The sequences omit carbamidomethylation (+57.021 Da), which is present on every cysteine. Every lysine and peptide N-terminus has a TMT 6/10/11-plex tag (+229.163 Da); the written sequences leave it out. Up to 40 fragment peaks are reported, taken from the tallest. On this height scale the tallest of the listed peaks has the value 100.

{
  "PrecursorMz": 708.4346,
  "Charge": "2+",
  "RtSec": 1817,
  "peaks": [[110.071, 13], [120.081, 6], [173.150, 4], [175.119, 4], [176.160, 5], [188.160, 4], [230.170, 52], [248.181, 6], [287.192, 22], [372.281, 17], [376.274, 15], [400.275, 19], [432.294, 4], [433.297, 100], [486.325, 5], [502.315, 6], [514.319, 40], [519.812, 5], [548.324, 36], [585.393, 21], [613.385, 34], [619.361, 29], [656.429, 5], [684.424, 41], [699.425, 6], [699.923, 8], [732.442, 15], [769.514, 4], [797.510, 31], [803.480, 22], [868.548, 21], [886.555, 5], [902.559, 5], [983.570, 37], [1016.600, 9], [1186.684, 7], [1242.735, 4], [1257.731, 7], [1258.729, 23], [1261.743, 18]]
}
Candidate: GLNVAEVQK
Match confidence: 99%
Mods: only the fixed ones | Theoretical neutral mass: 1414.8550 Da | Matched intensity: 47% | Bonds covered: 6 of 8 | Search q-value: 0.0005 | Taxon: Homo sapiens
Peak assignments:
230.170 intact tag
684.424 b5+
514.319 b3+
613.385 b4+
287.192 b1+
803.480 y5+
585.393 y3-H2O+
400.275 b2+
372.281 a2+
732.442 y4+
376.274 y1+
1016.600 y7+
699.923 p-NH3++
699.425 p-H2O++
656.429 a5+
486.325 a3+
902.559 y6+

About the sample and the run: The sample was sourced from Homo sapiens. Experimental condition: material: vitreous humor. Proteolysis was carried out with trypsin. Spectra were acquired by HCD fragmentation; the instrument was Orbitrap Exploris 480.